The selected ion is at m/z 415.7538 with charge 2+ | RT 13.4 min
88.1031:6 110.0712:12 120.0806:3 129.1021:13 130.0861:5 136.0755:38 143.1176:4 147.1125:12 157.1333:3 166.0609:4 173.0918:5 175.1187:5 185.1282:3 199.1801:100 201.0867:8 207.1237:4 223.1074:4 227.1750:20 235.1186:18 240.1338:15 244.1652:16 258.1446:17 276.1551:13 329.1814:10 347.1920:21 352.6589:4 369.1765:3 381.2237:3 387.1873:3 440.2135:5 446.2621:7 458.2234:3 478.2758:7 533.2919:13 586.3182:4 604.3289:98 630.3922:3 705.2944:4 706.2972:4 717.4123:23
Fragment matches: 147.1125: y1 +K; 276.1551: y2 +E; 347.1920: y3 +A; 446.2621: y4 +V; 533.2919: y5 +S; 604.3289: y6 +A; 717.4123: y7 +I; 227.1750: b2 +II; 129.1021: y1-H2O; 130.0861: y1-NH3; 258.1446: y2-H2O; 329.1814: y3-H2O; 586.3182: y6-H2O; 199.1801: a2; 157.1333: internal-IA-CO; 173.0918: internal-AE-CO; 185.1282: internal-IA; 201.0867: internal-AE; 387.1873: internal-SVAE
Proposed sequence: IIASVAEK (prob. 0.99)
Calculated monoisotopic mass: 829.4909 Da; Precursor error: +2.6 ppm; Cleavages seen: 7 of 7; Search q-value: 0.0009; Protein: Ribose-5-phosphate isomerase A (rpiA, P0A7Z2); Protein's organism: Escherichia coli; Precursor neutral mass: 829.493 Da; Order taken from the database: none

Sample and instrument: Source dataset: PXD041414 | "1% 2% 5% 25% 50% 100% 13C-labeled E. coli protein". Species of origin: Escherichia coli. Experimental condition: material: cells; medium: M9 minimal medium with glucose; extract: TCA-acetone protein extract, FASP tryptic digest; treatment: 13C-glucose labelling; dose: 5% 13C atom abundance. Digestion: trypsin. Mass spectrometer Orbitrap Fusion, fragmentation HCD.